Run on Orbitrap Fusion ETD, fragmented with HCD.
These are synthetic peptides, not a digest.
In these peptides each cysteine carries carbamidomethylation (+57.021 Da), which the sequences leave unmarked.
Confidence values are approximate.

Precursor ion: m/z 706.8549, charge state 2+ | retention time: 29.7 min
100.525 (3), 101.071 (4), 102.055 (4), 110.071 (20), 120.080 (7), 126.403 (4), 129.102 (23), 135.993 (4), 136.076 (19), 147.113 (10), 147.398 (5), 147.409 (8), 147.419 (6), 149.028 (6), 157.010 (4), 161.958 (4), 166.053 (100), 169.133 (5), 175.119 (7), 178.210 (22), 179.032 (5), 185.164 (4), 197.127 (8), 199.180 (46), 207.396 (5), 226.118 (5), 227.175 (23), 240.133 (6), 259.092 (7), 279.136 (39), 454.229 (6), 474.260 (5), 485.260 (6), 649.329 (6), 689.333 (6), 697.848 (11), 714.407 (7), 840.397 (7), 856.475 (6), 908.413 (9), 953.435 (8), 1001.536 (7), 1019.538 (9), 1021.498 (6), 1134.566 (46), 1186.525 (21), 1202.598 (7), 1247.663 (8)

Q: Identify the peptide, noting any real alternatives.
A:
1. ILEEKTAAYDIM(+15.99) - high, 99%

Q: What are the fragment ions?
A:
* 166.053 = y1+ +M(+15.99)
* 279.136 = y2+ +I
* 1186.525 = y10+
* 227.175 = b2+ +IL
* 485.260 = b4+ +EE
* 714.407 = b6+ +KT
* 856.475 = b8+ +AA
* 1019.538 = b9+ +Y
* 1134.566 = b10+ +D
* 1001.536 = b9-H2O+
* 199.180 = a2+
* 697.848 = precursor-H2O++
* 259.092 = int. EE
* 102.055 = E immonium
* 136.076 = Y immonium

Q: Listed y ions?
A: y1, y2 and y10.